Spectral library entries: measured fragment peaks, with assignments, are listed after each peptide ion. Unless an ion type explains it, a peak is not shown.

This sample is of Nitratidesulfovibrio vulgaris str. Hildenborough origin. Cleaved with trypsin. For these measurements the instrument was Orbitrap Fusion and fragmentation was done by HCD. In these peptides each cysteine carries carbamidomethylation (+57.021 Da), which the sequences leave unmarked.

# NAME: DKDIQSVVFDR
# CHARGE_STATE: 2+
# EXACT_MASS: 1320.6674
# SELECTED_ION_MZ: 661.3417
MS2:
175.12  40 "y1"
226.12  39 "b2-H2O"
227.10  4 "b2-NH3"
244.13  28 "b2"
290.15  5 "y2"
341.15  22 "b3-H2O"
359.16  48 "b3"
437.22  14 "y3"
444.25  7 "a4"
454.23  5 "b4-H2O"
472.24  16 "b4"
536.29  29 "y4"
600.30  5 "b5"
603.83  15 "y10^2+"
635.35  16 "y5"
652.34  5 "precursor-H2O^2+"
652.83  7 "precursor-NH3^2+"
722.39  76 "y6"
786.40  6 "b7"
832.44  6 "y7-H2O"
833.42  14 "y7-NH3"
850.45  94 "y7"
963.53  54 "y8"
1078.56  100 "y9"
Assignment confidence: 0.99

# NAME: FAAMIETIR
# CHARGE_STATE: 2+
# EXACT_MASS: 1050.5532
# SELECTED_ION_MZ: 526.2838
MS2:
102.06  2 "Imm-E"
104.05  5 "Imm-M"
120.08  73 "Imm-F"
158.09  2 "y1-NH3"
175.09  3 "int. AM-CO"
175.12  13 "y1"
191.12  51 "a2"
203.09  6 "int. AM"
215.14  7 "int. TI"
217.14  2 "int. MI-CO"
219.11  50 "b2"
243.14  3 "int. IE"
245.13  2 "int. MI"
271.18  2 "y2-NH3"
290.15  26 "b3"
372.23  2 "y3-NH3"
389.25  12 "y3"
501.27  1 "y4-NH3"
518.30  31 "y4"
631.38  51 "y5"
762.42  47 "y6"
833.46  100 "y7"
904.50  27 "y8"
Assignment confidence: 0.99

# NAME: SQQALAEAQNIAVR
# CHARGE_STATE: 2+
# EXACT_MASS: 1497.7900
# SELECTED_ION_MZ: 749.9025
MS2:
101.07  6 "Imm-Q"
175.12  15 "y1"
216.10  13 "b2"
344.16  19 "b3"
345.23  11 "y3"
415.20  19 "b4"
771.45  20 "y7"
900.49  73 "y8"
971.53  100 "y9"
1084.62  49 "y10"
1155.66  40 "y11"
Assignment confidence: 0.99